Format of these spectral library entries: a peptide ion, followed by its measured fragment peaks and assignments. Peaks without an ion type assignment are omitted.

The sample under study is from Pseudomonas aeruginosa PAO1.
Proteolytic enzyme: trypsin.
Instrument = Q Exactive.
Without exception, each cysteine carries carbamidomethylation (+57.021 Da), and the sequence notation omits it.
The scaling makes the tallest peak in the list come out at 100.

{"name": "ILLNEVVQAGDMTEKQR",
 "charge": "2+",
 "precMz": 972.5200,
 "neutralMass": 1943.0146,
 "m_z": [175.119, 199.180, 227.175, 303.178, 357.178, 431.275, 456.246, 470.263, 583.346, 682.411, 792.404, 802.889, 859.432, 964.452, 1035.482, 1146.520, 1163.552, 1262.620, 1361.688, 1604.770],
 "height": [9, 27, 46, 8, 10, 13, 9, 25, 13, 10, 15, 13, 32, 66, 65, 13, 66, 100, 46, 29],
 "annotation": ["y1", "a2", "b2", "y2", "internal-LNE", "y3", "internal-LNEV", "internal-LLNE", "b5", "b6", "y6", "y14(2+)", "y15(2+)", "y8", "y9", "y10-17", "y10", "y11", "y12", "y14"]}
Conf.: confident, 99%